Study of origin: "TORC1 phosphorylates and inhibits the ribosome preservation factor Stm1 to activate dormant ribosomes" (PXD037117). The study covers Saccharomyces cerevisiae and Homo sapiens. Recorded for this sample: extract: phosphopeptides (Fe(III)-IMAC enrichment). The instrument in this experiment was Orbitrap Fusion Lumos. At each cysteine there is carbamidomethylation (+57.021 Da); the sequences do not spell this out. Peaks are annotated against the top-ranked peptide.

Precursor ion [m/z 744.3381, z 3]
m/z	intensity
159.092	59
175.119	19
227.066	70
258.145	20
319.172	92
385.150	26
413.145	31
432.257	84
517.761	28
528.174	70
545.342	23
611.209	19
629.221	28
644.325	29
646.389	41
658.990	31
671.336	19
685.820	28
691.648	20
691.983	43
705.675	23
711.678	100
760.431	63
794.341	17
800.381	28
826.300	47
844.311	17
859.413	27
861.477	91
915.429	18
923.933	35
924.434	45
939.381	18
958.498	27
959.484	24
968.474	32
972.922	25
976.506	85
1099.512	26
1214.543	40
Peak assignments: nothing assigned
Peptide call: no peptide assigned
Measured neutral mass: 2229.992 Da